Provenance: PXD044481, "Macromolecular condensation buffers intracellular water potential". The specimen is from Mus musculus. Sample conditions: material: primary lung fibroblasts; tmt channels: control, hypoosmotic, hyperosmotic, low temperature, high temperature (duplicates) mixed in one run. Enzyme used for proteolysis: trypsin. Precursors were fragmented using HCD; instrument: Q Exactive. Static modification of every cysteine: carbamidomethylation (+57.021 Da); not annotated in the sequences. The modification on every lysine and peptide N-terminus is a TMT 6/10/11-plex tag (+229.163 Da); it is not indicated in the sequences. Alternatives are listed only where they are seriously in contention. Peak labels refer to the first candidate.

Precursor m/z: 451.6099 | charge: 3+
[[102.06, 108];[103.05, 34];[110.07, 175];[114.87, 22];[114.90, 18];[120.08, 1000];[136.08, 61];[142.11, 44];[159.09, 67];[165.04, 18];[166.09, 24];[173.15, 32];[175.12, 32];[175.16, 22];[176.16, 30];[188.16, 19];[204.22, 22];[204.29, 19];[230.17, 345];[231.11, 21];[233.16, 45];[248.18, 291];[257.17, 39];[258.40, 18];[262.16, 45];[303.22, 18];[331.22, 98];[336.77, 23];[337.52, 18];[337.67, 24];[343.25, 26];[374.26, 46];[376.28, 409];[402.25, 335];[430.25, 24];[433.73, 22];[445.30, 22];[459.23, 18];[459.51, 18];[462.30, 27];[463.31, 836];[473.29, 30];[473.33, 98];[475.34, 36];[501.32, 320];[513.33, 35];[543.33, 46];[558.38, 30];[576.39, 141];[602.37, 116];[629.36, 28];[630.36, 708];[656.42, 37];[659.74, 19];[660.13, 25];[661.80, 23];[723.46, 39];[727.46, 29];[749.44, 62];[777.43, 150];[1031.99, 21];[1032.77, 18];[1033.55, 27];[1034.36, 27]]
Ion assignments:
ion	m/z
y(1)	376.28
y(2)	463.31
y(3)	576.39
y(4)	723.46
b(1)	331.22
b(2)	402.25
b(3)	501.32
b(4)	630.36
b(5)	777.43
y(2)-H2O	445.30
y(3)-H2O	558.38
a(1)	303.22
a(2)	374.26
a(3)	473.33
a(4)	602.37
a(5)	749.44
imm. E	102.06
imm. F	120.08
intact tag	230.17
Proposed peptides:
  TAVEFLSK | 99%
PTMs: only the fixed ones
Share of listed intensity explained: 74%
Backbone bonds with an ion: 7 of 7
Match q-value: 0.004
Protein: ATP-dependent RNA helicase DHX30 (Dhx30, Q99PU8)
Protein positions: 854-861
Residues whose order the peaks leave open: none